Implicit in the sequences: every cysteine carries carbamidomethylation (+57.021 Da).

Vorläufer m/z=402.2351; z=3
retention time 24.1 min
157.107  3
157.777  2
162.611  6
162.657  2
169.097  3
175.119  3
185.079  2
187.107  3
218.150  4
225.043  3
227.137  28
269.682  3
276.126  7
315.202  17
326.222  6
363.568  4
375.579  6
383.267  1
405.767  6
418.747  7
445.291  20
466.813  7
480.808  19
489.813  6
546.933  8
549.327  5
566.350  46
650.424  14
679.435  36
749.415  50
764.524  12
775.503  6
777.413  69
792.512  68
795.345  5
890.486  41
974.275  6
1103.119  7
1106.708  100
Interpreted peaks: 218.150 -> y2 +AK; 315.202 -> y3 +P; 157.107 -> b2^2 +RR; 276.126 -> b4^2 +AS[Phospho]; 777.413 -> b6 +IL; 890.486 -> b7 +L; 227.137 -> b4-H3PO4^2; 566.350 -> b5-H3PO4; 679.435 -> b6-H3PO4; 792.512 -> b7-H3PO4; 445.291 -> b8-H3PO4^2; 480.808 -> b9-H3PO4^2; 749.415 -> a6; 169.097 -> int PA
Top hit: RRAS[Phospho]ILLPAK
Match probability: 0.99
Modifications: phosphorylation on S4
Monoisotopic mass: 1203.6853 Da
Error: -1.5 ppm
Explained intensity: 64%
Protein match: Rho guanine nucleotide exchange factor 17 (arhgef17, A0A6P6RC59)
Precursor neutral mass: 1203.683 Da
Order taken from the database: A3-S4, A9-K10

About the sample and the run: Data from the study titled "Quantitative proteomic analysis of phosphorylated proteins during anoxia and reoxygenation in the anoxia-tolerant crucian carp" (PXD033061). The material is from Carassius carassius. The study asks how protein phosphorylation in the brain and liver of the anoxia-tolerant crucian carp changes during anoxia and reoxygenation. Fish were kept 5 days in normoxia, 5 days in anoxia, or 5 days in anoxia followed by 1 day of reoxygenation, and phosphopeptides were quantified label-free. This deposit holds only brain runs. Recorded for this sample: material: brain; extract: phosphopeptides (TiO2 enrichment). Digestion enzyme: trypsin. The spectra were recorded on Q Exactive.